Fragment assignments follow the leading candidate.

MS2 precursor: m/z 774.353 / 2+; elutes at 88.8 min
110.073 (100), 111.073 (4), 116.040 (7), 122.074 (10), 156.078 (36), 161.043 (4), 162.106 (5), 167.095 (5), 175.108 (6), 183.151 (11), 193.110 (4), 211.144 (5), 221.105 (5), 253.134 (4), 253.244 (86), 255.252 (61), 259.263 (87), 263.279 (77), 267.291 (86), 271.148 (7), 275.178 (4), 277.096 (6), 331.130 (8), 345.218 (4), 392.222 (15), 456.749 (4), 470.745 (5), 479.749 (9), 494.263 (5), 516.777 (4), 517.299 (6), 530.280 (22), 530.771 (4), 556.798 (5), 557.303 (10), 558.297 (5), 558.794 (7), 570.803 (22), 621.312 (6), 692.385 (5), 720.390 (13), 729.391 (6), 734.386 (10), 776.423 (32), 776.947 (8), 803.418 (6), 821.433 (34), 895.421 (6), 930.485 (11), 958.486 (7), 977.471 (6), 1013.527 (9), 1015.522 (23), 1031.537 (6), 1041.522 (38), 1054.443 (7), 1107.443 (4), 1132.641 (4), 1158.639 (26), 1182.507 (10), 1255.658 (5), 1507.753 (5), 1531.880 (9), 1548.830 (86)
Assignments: y1 156.078, y2 253.134, b4 734.386, b6 1054.443, b7 1182.507, imm H 110.073
Top hit: (+304.21)-GDWAC(+57.02)C(+57.02)QLPH [35%]
Precursor neutral mass: 1546.691 Da

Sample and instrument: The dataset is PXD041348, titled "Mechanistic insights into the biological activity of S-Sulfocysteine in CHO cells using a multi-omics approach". Organism of origin: Cricetulus griseus. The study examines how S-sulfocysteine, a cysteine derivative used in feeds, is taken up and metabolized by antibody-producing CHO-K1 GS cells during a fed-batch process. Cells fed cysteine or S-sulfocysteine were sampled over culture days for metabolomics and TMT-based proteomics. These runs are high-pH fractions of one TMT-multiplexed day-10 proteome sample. Conditions of this sample: run type: fraction series; strain: CHO-K1 GS; material: cells; extract: tryptic peptides, high pH reversed-phase fraction; fraction: fraction 2. Digestion was done with trypsin. Instrument: timsTOF Pro.